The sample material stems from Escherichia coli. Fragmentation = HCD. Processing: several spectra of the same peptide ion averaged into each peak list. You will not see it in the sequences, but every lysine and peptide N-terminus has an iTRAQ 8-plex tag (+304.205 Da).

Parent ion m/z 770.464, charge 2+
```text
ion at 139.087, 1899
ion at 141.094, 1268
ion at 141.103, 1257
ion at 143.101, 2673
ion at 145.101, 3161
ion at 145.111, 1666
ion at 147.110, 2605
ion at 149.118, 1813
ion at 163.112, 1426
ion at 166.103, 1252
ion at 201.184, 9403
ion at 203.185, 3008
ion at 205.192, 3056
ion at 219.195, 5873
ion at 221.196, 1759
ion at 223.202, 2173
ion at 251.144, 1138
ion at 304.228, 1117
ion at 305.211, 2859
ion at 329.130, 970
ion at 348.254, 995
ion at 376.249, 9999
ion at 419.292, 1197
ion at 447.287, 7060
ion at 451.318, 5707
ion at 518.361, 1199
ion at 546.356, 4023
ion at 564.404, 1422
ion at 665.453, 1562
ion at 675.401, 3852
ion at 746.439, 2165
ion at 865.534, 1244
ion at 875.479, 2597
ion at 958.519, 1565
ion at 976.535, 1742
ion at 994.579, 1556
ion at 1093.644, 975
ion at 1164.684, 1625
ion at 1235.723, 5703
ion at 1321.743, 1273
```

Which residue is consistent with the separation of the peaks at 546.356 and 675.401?
The residue matching the gap of 129.045 is glutamate (E), residue mass 129.043.

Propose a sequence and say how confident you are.
AAVEAETLK
ID confidence: 99%

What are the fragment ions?
y1 (451.32), y2 (564.40), y3 (665.45), y5 (865.53), y6 (994.58), y7 (1093.64), y8 (1164.68), b1 (376.25), b2 (447.29), b3 (546.36), b4 (675.40), b5 (746.44), b6 (875.48), b7 (976.54), b7-H2O (958.52), a1 (348.25), a2 (419.29), a3 (518.36), whole tag (305.21)

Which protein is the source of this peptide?
Oxidoreductase YdhF (ydhF, P76187), residues 271 to 279.

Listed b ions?
b1, b2, b3, b4, b5, b6 and b7.